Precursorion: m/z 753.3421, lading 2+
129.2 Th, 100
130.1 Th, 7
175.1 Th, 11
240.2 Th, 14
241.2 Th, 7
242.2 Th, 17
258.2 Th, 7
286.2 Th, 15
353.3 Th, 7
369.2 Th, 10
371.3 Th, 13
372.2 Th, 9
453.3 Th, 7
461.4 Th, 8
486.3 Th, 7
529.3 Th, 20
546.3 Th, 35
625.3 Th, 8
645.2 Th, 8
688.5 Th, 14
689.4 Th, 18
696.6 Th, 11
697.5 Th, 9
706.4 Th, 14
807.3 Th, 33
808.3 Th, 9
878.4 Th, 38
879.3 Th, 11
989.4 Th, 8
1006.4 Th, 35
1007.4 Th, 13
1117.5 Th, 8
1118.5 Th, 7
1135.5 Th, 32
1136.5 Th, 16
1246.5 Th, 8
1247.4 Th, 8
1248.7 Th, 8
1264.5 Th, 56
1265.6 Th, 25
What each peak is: {"175.1": "y1 +R", "546.3": "y4 +PNC[Carbamidomethyl]", "706.4": "y5 +C[Carbamidomethyl]", "807.3": "y6 +T", "878.4": "y7 +A", "1006.4": "y8 +Q", "1135.5": "y9 +E", "1264.5": "y10 +E", "242.2": "b2 +LK", "371.3": "b3 +E", "989.4": "y8-NH3", "1117.5": "y9-H2O", "1246.5": "y10-H2O", "353.3": "b3-H2O", "529.3": "b9++ or y4-NH3", "808.3": "y6 isotope", "879.3": "y7 isotope", "1007.4": "y8 isotope", "1136.5": "y9 isotope", "1265.6": "y10 isotope"}
Proposed peptide: LKEEQATC[Carbamidomethyl]PNC[Carbamidomethyl]R (confidence 99%)
Mass error: -4.4 ppm
Explained intensity: 59%
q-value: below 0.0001
Protein's organism: Homo sapiens
Order taken from the database: L1-K2, P9-C11

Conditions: Sample organism: Homo sapiens. The sample: run type: fraction series; strain: HCCLM3; material: cultured cells; health: hepatocellular carcinoma; medium: DMEM with 10% fetal bovine serum; extract: whole-cell lysate tryptic peptides, high-pH reversed-phase fractionated; fraction: 1. The peptides come from proteins digested with trypsin. Precursors were fragmented using HCD; instrument: Q Exactive HF. MS2 resolution: low (0.5 m/z tolerance).